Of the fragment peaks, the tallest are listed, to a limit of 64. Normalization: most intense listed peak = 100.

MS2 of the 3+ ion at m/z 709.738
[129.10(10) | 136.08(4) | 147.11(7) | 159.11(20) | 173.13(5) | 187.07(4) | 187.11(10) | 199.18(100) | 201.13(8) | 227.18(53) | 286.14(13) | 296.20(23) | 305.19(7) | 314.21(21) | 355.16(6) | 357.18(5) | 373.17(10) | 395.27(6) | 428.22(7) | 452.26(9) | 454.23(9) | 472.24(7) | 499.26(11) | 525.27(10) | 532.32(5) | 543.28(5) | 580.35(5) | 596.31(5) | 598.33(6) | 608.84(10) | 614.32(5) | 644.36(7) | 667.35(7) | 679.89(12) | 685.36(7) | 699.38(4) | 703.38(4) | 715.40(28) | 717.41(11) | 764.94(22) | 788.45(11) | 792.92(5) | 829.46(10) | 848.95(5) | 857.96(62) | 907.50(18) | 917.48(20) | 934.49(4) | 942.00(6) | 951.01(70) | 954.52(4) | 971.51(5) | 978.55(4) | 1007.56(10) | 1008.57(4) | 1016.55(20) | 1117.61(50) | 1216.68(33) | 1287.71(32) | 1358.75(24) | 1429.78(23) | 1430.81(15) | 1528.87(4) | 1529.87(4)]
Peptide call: ILSVGEVAAAVTVEAHKFSAK (confidence 99%)
Calculated mass: 2126.1736 Da | Intensity explained: 84% | Cleavages seen: 19 of 20 | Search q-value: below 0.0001 | Protein match: Large ribosomal subunit protein uL15 (rplO, A0A4P6HP19) | Position in protein: 112-132 | Neutral mass: 2126.192 Da | Stretches of unproven order: S19-A20
Interpreted peaks:
129.10  y1-18
147.11  y1
159.11  int SV-28
187.07  int GE
187.11  int SV
199.18  a2
201.13  y2-17
227.18  b2
286.14  int VGE
296.20  b3-18
305.19  y3
314.21  b3
373.17  int SVGE
395.27  b4-18
452.26  y4
580.35  y5
608.84  y11^2
644.36  y12^2
679.89  y13^2
715.40  y14^2
717.41  y6
764.94  y15^2
788.45  y7
829.46  y16^2
848.95  y17-18^2
857.96  y17^2
907.50  y18^2
917.48  y8
942.00  y19-18^2
951.01  y19^2
1007.56  y20^2
1016.55  y9
1117.61  y10
1216.68  y11
1287.71  y12
1358.75  y13
1429.78  y14
1528.87  y15
1529.87  b16-18

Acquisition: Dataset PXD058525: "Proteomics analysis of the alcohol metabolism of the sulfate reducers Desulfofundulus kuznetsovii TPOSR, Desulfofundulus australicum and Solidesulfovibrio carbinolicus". Recorded for this sample: material: cells; genotype: wild type; treatment: electron donor: ethanol; dose: 20 mM; medium: sulfate basal medium with cobalt and vitamin B12; time: mid-exponential phase. Enzyme used for proteolysis: trypsin. Fragmentation by HCD; spectra measured on Orbitrap Exploris 480.